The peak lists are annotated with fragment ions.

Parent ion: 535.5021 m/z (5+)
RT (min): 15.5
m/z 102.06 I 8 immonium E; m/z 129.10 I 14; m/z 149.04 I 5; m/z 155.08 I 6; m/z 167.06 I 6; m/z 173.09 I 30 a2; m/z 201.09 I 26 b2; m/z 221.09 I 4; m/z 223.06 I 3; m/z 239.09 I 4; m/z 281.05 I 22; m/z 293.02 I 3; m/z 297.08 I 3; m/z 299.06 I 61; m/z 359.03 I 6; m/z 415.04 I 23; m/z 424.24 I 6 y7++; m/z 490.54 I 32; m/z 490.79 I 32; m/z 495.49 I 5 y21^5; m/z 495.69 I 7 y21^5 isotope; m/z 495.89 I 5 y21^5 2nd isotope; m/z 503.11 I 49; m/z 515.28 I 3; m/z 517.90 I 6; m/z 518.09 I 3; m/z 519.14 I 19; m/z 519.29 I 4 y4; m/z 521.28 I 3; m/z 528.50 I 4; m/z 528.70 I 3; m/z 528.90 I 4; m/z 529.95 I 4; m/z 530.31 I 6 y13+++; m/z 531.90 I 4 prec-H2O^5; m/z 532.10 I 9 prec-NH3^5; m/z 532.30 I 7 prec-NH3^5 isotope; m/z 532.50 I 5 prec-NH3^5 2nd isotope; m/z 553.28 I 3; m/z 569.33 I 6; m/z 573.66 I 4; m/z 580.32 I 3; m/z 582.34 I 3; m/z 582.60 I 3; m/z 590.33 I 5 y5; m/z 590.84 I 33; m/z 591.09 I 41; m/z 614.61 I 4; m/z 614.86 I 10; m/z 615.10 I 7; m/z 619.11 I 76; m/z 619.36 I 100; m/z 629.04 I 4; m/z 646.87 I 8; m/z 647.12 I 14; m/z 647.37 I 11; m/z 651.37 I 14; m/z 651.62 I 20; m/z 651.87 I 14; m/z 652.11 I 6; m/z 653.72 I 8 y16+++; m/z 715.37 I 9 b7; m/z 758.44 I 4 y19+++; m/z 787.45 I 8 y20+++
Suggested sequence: AELSAKDLKEKKEKVEEKASRKE [0.90]
Mods: none
Mass error: +1.2 ppm
Backbone bonds with an ion: 8 of 22
Protein: Parathymosin (PTMS, P20962)
Location: 10-32
Protein's organism: Homo sapiens
Order not shown by the fragments: A1-E2, A5-D7, L8-E10, K11-E16, E17-K18, S20-E23

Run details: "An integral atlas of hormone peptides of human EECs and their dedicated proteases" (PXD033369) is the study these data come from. Source species: Homo sapiens. The sample: genotype: CPE knockout. Protease treatment was omitted before the peptides were measured. Measurements were performed with Orbitrap Exploris 480 as the instrument.